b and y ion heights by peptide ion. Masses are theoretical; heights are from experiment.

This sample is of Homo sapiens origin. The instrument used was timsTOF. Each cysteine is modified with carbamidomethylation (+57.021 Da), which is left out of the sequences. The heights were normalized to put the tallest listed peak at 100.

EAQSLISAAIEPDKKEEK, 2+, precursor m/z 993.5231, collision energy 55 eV
416.178	40	b4
529.262	60	b5
533.293	66	y4
661.388	66	y5
729.378	17	b7
871.452	59	b9
873.468	46	y7
984.536	43	b10
1002.510	100	y8
1113.579	38	b11
1115.594	90	y9
1257.668	45	y11
1344.701	51	y12

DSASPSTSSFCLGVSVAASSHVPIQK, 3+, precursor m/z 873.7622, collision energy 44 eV
274.103	76	b3
361.135	88	b4
361.221	9	y6(2+)
448.253	44	y8(2+)
485.308	69	y4
545.220	68	b6
568.825	100	y11(2+)
584.377	60	y5
612.341	60	y12(2+)
646.268	37	b7
690.386	53	y14(2+)
721.436	59	y6
808.468	71	y7
820.332	40	b9
895.500	38	y8
900.477	67	y17(2+)
943.993	58	y18(2+)
966.537	31	y9
1037.574	9	y10
1038.033	61	y20(2+)
1130.076	64	y22(2+)
1136.642	28	y11
1173.592	56	y23(2+)
1223.674	16	y12

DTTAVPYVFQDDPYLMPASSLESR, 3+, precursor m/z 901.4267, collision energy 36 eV
318.130	32	b3
423.719	68	y8(2+)
488.235	77	b5
489.240	47	y9(2+)
585.288	19	b6
675.840	81	y12(2+)
678.342	30	y6
748.351	9	b7
749.379	50	y7
846.432	100	y8
847.420	8	b8
977.472	70	y9
1090.556	84	y10
1108.022	38	y19(2+)
1122.547	17	b10

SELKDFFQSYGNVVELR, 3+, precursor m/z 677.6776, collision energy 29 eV
288.203	49	y2
330.166	42	b3
393.727	15	y7(2+)
417.246	33	y3
434.216	68	b7(2+)
516.314	100	y4
541.761	56	b9(2+)
573.288	26	b5
615.382	40	y5
651.804	41	b11(2+)
720.356	29	b6
729.425	57	y6
786.447	50	y7
867.425	93	b7
907.975	41	y15(2+)
949.510	43	y8
972.497	47	y16(2+)
995.483	6	b8
1036.542	6	y9
1082.515	6	b9
1302.600	23	b11

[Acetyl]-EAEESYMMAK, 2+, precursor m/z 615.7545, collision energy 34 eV
218.150	100	y2
349.190	80	y3
372.140	22	b3
480.231	24	y4
643.294	40	y5
751.278	23	b6
882.319	16	b7

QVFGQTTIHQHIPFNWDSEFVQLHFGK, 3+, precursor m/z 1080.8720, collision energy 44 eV
488.262	69	y4
639.323	65	b11(2+)
695.865	71	b12(2+)
874.947	80	b15(2+)
925.947	100	y15(2+)
1025.500	82	b17(2+)
1390.723	54	b12

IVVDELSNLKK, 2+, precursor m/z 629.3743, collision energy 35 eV
213.160	48	b2
388.292	45	y3
502.335	58	y4
556.298	58	b5
589.367	73	y5
669.382	6	b6
702.451	67	y6
831.493	83	y7
870.457	36	b8
946.520	89	y8
1045.589	100	y9
1144.657	56	y10

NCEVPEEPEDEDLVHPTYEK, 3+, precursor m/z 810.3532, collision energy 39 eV
275.081	25	b2
404.123	100	b3
437.227	11	y7(2+)
439.219	14	y3
503.192	35	b4
540.266	21	y4
637.319	56	y5
774.378	25	y6
786.365	50	y13(2+)
858.330	24	b7
873.446	34	y7
915.407	36	y15(2+)
963.934	43	y16(2+)
986.531	16	y8
1013.468	48	y17(2+)
1230.600	13	y10

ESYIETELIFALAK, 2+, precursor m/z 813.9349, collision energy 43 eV
331.234	34	y3
380.145	100	b3
493.229	55	b4
549.340	38	y5
622.272	48	b5
662.424	34	y6
775.508	46	y7
1078.530	62	b9
1134.641	29	y10

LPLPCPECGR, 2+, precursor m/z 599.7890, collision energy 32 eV
211.144	51	b2
618.266	62	y5
778.297	82	y6
875.350	100	y7
988.434	38	y8
1085.487	25	y9

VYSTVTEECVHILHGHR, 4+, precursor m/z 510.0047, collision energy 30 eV
350.171	33	b3
369.199	59	y3
484.780	67	y8(2+)
506.258	60	y4
564.796	47	y9(2+)
619.342	100	y5
629.317	76	y10(2+)
693.838	7	y11(2+)
732.426	14	y6
744.362	89	y12(2+)
780.377	14	b7
793.896	42	y13(2+)
844.420	56	y14(2+)
869.485	55	y7
887.936	59	y15(2+)
909.420	51	b8
968.554	16	y8